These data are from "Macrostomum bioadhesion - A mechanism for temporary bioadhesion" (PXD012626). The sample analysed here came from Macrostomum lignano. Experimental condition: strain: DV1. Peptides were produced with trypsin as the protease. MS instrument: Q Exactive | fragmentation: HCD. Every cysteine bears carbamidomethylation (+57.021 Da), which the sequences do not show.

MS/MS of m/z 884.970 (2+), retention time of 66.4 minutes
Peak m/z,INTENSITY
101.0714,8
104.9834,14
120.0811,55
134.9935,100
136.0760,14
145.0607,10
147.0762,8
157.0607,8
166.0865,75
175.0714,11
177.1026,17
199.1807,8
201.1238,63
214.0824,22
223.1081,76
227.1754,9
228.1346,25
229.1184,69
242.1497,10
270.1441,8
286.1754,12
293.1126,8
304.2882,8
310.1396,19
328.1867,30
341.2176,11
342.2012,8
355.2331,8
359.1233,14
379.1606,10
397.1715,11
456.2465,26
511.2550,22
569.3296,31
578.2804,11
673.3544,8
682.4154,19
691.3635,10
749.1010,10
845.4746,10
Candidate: DLVQLLYETALLSSGF, high, 99%
Modified residues: none | Matched intensity: 72% | Cleavages seen: 10 of 15 | Specificity: one end was not made by the enzyme | Stretches of unproven order: D1-L2, E8-L12
Peak labels:
mz,ion
166.09,y1
223.11,y2
310.14,y3
397.17,y4
229.12,b2
328.19,b3
456.25,b4
569.33,b5
682.42,b6
845.47,b7
379.16,y4-H2O
201.12,a2
145.06,internal SG
147.08,internal SS-CO
157.06,internal SS-H2O
175.07,internal SS
199.18,internal LL-CO
227.18,internal LL
228.13,internal VQ
242.15,internal QL
286.18,internal TAL
293.11,internal YE
341.22,internal LVQ
355.23,internal QLL
101.07,imm Q
120.08,imm F
136.08,imm Y